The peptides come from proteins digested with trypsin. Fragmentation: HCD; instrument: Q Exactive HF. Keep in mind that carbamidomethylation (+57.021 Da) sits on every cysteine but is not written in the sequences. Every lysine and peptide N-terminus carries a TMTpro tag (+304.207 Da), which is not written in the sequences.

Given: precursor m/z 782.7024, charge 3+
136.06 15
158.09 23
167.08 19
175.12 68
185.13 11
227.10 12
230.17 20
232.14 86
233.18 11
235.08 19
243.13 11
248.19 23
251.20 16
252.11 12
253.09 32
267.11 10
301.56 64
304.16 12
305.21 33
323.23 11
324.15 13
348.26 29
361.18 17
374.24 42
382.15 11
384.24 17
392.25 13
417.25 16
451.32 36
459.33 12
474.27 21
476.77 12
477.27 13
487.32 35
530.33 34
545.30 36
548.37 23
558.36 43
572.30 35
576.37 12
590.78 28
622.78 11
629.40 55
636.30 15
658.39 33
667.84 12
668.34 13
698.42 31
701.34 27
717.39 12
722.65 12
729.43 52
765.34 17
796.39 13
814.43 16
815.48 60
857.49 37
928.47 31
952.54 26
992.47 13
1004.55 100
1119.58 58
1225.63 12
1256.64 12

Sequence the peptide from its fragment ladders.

Precursor record: m/z 782.7024 | charge 3+ | neutral mass 2345.085 Da.

y ions read from the C-terminal end; the starting point is water plus a proton (19.018):
y1 175.12: +156.10 = R
y2 232.14: +57.02 = G
y3 361.18: +129.04 = E
y4 474.27: +113.09 = L/I
y5 545.30: +71.03 = A
y6 658.39: +113.09 = L/I
y7 729.43: +71.04 = A
y8 857.49: +128.06 = Q
y9 1004.55: +147.06 = F
y10 1119.58: +115.03 = D
y11 1256.64: +137.06 = H
MH+ - last y ion: 1089.45 = a gap of unknown composition

From these steps alone: <gap 1089.45>HDFQALALEGR. Mass does not tell L from I, so L stands for either.

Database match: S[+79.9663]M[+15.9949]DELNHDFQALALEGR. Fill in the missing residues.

Gap 1089.45 -> [+304.2071]-S[+79.9663]M[+15.9949]DELN (1089.437)
Total: 2345.068 Da calculated, 2345.085 Da from the precursor.

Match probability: 0.90
Marked peaks: 158.09 [y1-NH3]; 175.12 [y1]; 232.14 [y2]; 305.21 [tag ion]; 361.18 [y3]; 474.27 [y4]; 545.30 [y5]; 622.78 [b8-H3PO4²⁺]; 636.30 [b3-H3PO4]; 658.39 [y6]; 729.43 [y7]; 765.34 [b4-H3PO4]; 857.49 [y8]; 992.47 [b6-H3PO4]; 1004.55 [y9]; 1119.58 [y10]; 1256.64 [y11]